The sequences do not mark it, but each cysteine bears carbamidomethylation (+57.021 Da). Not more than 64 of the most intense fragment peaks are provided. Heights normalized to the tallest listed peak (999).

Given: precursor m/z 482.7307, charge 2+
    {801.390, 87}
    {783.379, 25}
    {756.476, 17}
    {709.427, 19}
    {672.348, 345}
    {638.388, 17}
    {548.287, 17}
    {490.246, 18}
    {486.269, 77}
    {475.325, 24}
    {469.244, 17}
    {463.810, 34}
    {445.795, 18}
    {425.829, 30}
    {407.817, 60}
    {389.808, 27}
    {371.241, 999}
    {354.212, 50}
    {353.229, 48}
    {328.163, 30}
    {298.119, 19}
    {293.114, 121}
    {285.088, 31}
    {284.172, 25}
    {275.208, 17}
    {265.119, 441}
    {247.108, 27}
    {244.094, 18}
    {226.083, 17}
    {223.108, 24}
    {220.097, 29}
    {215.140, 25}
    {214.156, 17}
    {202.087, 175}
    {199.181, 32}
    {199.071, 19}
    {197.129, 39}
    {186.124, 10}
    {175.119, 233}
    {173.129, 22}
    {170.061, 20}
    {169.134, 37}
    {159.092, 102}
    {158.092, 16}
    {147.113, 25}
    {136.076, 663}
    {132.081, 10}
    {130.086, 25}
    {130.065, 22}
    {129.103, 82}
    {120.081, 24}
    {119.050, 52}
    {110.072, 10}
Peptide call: YEWDPVR (0.99)
Elemental formula: C45H61N11O13; Calculated mass: 963.4450 Da; Precursor mass error: +1.9 ppm; Matched intensity: 76%; Backbone bonds with an ion: 5 of 6; Protein: EGF-containing fibulin-like extracellular matrix protein 1 (EFEMP1, Q12805); Location: 33-39; Species: Homo sapiens; Precursor neutral mass: 963.447 Da
Assigned peaks: 175.119 (y1), 371.241 (y3), 486.269 (y4), 672.348 (y5), 801.390 (y6), 293.114 (b2), 158.092 (y1-NH3), 353.229 (y3-H2O), 354.212 (y3-NH3), 469.244 (y4-NH3), 328.163 (y5-NH3^2+), 783.379 (y6-H2O), 265.119 (a2), 169.134 (internal PV-CO), 197.129 (internal PV), 136.076 (Imm-Y), 159.092 (Imm-W)

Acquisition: Origin (species): Homo sapiens. The fragments were produced by HCD.